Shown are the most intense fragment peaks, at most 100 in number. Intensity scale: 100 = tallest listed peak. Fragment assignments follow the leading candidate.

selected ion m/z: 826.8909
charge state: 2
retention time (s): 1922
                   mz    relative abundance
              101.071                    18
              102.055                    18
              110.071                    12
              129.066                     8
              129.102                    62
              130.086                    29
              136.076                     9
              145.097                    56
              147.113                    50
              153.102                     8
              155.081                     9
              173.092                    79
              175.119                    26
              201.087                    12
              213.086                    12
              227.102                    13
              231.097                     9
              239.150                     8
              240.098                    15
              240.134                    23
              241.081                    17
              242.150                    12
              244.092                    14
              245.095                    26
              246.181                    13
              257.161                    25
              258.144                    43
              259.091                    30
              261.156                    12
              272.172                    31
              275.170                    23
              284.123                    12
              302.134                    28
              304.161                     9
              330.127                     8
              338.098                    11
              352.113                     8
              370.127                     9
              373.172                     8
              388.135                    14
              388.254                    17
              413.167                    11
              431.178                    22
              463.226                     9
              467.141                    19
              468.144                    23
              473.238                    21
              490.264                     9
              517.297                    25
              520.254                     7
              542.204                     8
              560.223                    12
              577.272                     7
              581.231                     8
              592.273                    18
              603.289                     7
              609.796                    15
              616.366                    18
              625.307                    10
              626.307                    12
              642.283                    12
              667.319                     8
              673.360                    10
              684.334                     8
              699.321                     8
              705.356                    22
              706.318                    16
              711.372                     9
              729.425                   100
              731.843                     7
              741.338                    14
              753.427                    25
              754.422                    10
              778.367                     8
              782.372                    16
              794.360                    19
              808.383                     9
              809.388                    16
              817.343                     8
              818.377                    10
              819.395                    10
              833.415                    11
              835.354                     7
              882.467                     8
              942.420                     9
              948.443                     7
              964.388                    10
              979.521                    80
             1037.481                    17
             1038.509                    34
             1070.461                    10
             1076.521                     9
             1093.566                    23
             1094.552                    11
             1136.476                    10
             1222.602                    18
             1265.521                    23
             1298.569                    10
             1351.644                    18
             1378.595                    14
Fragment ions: 101.07 imm(Q), 102.06 imm(E), 110.07 imm(H), 129.10 y1-H2O, 130.09 y1-NH3, 145.10 a2, 147.11 y1, 155.08 b2-H2O, 173.09 b2, 201.09 internal-AE, 227.10 internal-PE, 231.10 internal-EE-CO, 241.08 internal-EE-H2O, 242.15 internal-IQ, 244.09 internal-EN, 257.16 y2-H2O, 258.14 y2-NH3, 259.09 internal-EE, 275.17 y2, 284.12 b3-H2O, 302.13 b3, 330.13 internal-AEE, 370.13 internal-EEE-H2O, 388.14 internal-EEE, 388.25 y3, 413.17 b4-H2O, 431.18 b4, 463.23 internal-PEHV, 490.26 y8 2+, 517.30 y4, 542.20 b5-H2O, 560.22 b5, 592.27 internal-PEHVE, 603.29 y10-NH3 2+, 616.37 y5, 667.32 y11-H2O 2+, 705.36 internal-PEHVEI, 731.84 y12-H2O 2+, 753.43 y6, 818.38 parent-NH3 2+, 882.47 y7, 979.52 y8, 1076.52 y9-NH3, 1093.57 y9, 1136.48 b10, 1222.60 y10, 1265.52 b11, 1351.64 y11, 1378.60 b12
Peptide: TAEEENPEHVEIQK
Probability: 99%
Modifications: none
Calculated monoisotopic mass: 1651.7689 Da
Precursor mass error: -1.0 ppm
Explained intensity: 58%
Source protein: U3 small nucleolar ribonucleoprotein protein MPP10 (MPHOSPH10, O00566)
Protein's organism: Homo sapiens
Precursor neutral mass: 1651.767 Da

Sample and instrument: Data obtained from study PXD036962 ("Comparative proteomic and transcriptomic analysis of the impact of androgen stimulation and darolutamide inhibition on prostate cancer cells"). Sample: Homo sapiens. Digestion of the proteins employed trypsin. MS/MS on Q Exactive Plus, fragmentation by HCD.